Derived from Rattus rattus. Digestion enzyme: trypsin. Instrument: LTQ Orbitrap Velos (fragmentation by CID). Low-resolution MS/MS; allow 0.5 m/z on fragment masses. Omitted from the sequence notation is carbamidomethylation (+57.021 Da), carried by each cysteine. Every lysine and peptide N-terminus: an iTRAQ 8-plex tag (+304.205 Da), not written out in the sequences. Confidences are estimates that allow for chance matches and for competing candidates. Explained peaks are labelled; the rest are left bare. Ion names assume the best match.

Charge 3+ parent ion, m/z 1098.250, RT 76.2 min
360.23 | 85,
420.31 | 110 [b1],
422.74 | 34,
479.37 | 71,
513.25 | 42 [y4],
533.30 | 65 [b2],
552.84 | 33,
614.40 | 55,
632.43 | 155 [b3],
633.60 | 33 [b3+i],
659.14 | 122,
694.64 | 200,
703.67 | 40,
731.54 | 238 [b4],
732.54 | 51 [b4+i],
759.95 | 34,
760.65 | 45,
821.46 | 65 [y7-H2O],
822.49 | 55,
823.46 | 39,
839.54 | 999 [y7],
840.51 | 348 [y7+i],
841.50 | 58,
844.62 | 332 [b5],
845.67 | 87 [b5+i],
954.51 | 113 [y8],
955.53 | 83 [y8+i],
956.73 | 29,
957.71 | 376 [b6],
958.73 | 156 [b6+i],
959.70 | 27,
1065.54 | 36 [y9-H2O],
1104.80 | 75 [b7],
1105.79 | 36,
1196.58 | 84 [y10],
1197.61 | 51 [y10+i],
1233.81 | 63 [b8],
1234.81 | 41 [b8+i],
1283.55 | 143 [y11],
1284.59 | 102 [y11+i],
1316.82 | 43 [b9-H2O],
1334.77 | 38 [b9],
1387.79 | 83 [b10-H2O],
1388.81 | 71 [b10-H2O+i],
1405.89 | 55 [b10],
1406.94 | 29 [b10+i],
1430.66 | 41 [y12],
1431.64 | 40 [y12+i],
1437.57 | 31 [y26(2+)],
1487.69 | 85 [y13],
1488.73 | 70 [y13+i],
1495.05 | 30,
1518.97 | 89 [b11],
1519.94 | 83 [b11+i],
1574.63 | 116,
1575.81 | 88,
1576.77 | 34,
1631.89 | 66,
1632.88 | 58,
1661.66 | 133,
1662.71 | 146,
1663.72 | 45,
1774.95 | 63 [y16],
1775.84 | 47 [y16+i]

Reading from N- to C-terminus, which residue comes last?
The residue is arginine (R).

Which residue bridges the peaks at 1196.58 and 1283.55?
Delta = 86.97; match: serine (S) (residue mass 87.03).

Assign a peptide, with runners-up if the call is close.
1. DLVVLLFETALLSSGFSLEDPQTHSNR	confident

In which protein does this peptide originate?
Heat shock protein HSP 90-beta (Hsp90ab1, P34058, Rattus norvegicus), residues 653 to 679; the same sequence is also encoded elsewhere (other genes: 1).

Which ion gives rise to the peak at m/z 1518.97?
The peak at m/z 1518.97 comes from b11, that is, the first 11 residues (DLVVLLFETAL), charge 1+.